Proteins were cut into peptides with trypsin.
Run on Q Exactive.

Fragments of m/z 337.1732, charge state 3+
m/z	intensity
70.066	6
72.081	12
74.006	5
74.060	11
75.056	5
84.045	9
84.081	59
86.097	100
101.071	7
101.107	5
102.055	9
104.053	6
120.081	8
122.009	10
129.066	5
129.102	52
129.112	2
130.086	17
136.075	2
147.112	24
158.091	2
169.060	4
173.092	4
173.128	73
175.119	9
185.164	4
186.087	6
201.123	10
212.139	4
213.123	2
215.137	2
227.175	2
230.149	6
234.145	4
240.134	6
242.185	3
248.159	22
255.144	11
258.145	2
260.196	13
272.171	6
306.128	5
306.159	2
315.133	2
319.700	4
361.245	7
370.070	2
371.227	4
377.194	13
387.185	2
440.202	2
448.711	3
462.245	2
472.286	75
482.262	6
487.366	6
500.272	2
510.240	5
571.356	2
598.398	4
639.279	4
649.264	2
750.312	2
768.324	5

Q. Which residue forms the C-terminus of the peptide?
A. Lysine, i.e. K.

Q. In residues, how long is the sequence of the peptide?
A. It contains 8 residues.

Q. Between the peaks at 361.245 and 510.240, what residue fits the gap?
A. Observed 148.995, residue mass 148.997, matched to cysteine (C) with methylthio (MMTS) blocking.

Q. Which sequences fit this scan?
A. LKEEC(+45.99)LTK (prob. 0.99)

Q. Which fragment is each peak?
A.
* 86.10 = immonium L/I
* 84.08 = immonium K-NH3
* 129.10 = y1-H2O
* 147.11 = y1
* 248.16 = y2
* 130.09 = y1-NH3
* 74.06 = y1++
* 84.05 = immonium E-H2O
* 102.06 = immonium E
* 361.25 = y3
* 230.15 = y2-H2O
* 482.26 = b4-H2O
* 768.32 = y6
* 510.24 = y4
* 101.11 = immonium K
* 371.23 = b3
* 639.28 = y5
* 242.19 = b2
* 448.71 = y7++
* 750.31 = y6-H2O
* 500.27 = b4
* 440.20 = y7-NH3++
* 649.26 = b5
* 387.19 = internal-KEE

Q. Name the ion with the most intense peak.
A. The ion immonium L/I accounts for m/z 86.097: the immonium ion of leucine or isoleucine.